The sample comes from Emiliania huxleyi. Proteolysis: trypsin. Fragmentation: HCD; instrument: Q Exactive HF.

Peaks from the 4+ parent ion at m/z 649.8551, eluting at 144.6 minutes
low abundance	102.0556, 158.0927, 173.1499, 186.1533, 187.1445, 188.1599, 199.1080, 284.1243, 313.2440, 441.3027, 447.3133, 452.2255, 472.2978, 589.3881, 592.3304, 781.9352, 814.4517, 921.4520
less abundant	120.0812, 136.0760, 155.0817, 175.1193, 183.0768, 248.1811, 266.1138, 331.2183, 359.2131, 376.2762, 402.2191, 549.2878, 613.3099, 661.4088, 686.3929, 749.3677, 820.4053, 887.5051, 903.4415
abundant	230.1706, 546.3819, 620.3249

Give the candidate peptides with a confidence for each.
(tmt)-GDFAEATIGC(cam)TK(tmt)PEN(deam)GLK(tmt)
Confidence in the match: 0.99
Not ruled out: n/a

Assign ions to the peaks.
y1 376.2762, y3 546.3819, y4 661.4088, y6 887.5051, y10++ 781.9352, b2 402.2191, b3 549.2878, b4 620.3249, b5 749.3677, b6 820.4053, b7 921.4520, b7-H2O 903.4415, a4 592.3304, imm(E) 102.0556, imm(F) 120.0812, cleaved tag 230.1706

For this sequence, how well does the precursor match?
We calculate m/z 649.8528, so the error is +3.5 ppm.